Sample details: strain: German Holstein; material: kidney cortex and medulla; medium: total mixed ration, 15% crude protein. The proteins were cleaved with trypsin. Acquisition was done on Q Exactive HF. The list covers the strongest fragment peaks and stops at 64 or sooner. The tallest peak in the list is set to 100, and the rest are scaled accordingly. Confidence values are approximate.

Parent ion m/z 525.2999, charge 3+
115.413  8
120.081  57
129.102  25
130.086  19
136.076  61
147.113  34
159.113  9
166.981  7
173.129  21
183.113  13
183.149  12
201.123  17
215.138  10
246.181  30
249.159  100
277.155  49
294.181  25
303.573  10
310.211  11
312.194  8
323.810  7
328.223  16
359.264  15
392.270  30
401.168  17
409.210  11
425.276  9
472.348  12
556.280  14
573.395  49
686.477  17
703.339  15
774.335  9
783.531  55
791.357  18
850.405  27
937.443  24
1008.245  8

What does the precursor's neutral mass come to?
1572.878 Da, calculated as (m/z − 1.00728) × 3.

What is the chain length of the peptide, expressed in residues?
Peptide length = 14 residues.

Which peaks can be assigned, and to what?
147.11 y1 +K
246.18 y2 +V
359.26 y3 +I
472.35 y4 +L
573.40 y5 +T
686.48 y6 +L
783.53 y7 +P
392.27 y7^2
277.16 b2 +IY
791.36 b7
129.10 y1-18
130.09 y1-17
774.34 b7-17
249.16 a2
215.14 internal-LT
310.21 internal-LTL-18
328.22 internal-LTL
401.17 internal-IGDD
425.28 internal-PLTL
136.08 imm(Y)

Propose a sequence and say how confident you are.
{"IYIGDDNPLTLIVK": "high, 99%"}
Likely also present: LSFFFDFK/2 at m/z 525.77, with b2 201.12, y2 294.18, y3 409.21, y5 703.34, y6 850.41, y7 937.44